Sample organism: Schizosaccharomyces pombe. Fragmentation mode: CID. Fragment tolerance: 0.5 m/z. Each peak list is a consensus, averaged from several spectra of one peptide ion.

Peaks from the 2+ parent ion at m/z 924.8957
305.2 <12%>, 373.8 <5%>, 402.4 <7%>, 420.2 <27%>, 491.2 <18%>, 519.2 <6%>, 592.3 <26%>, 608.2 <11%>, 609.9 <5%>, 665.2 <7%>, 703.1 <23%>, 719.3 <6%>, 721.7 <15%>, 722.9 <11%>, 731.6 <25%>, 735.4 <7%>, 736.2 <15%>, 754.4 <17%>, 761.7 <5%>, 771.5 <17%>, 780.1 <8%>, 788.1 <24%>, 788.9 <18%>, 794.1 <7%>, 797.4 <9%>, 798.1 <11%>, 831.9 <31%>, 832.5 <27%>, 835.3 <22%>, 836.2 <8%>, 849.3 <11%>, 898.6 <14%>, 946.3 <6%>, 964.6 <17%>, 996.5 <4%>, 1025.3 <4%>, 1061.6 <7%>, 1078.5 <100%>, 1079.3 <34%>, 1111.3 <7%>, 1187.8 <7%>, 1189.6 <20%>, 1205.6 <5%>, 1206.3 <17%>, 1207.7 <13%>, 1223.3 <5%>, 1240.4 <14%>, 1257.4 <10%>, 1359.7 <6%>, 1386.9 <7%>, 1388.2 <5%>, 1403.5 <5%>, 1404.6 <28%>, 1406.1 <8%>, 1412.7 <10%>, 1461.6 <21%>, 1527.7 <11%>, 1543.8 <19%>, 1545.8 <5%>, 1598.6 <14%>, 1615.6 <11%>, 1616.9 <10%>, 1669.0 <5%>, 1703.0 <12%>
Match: ADSNGPTQNENETADASK
Reliability: 0.99
Mods: none | Molecular formula: C71H113N23O35 | Theoretical neutral mass: 1847.7769 Da | Matched intensity: 55% | Order not fixed by the main ion series: A1-D2, S3-N4, P6-Q8, N11-E12, S17-K18
Fragment annotation: 305.2 y_3, 420.2 y_4, 491.2 y_5, 592.3 y_6, 703.1 y_13++, 731.6 y_14++, 754.4 b_8-NH3, 771.5 b_8, 831.9 y_16++, 835.3 y_8, 836.2 y_8 M+1, 946.3 y_9-H2O, 964.6 y_9, 996.5 b_10-H2O, 1078.5 y_10, 1079.3 y_10 M+1, 1111.3 b_11-NH3, 1240.4 b_12-NH3, 1257.4 b_12, 1404.6 y_13, 1461.6 y_14, 1598.6 b_16-NH3, 1615.6 b_16